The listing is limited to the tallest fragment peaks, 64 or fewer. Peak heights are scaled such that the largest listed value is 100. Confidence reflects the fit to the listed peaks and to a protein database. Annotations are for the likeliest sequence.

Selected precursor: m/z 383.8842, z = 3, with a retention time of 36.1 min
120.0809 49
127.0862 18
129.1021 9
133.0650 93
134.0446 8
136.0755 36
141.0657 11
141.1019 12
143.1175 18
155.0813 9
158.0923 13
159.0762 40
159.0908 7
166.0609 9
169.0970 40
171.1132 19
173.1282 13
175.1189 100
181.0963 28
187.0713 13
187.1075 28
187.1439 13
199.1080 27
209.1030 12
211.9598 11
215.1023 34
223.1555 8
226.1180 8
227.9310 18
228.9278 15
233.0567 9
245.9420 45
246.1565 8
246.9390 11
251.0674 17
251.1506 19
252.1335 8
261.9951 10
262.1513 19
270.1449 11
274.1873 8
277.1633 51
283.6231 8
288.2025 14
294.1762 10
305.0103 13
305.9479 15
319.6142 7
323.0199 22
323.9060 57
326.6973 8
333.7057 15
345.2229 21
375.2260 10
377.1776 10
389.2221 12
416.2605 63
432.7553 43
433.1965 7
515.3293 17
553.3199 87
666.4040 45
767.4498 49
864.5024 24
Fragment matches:
- 158.09: y1-17
- 175.12: y1
- 187.11: a2
- 215.10: b2
- 252.13: internal APT-18
- 270.14: internal APT
- 274.19: y2
- 277.16: y5^2
- 333.71: y6^2
- 345.22: y3
- 375.23: y7-18^2
- 416.26: y4
- 432.76: y8^2
- 553.32: y5
- 666.40: y6
- 767.45: y7
- 864.50: y8
Hits:
#1 VDAPTLHAAVR (99%)
Modified residues: none
Calculated mass: 1148.6302 Da
Mass error: +0.5 ppm
Share of listed intensity explained: 41%
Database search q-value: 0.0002
Taxon: Salpingoeca rosetta
Neutral mass: 1148.631 Da
Order not shown by the fragments: V1-D2

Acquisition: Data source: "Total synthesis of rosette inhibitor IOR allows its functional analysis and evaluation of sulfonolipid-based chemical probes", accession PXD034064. Protease: trypsin.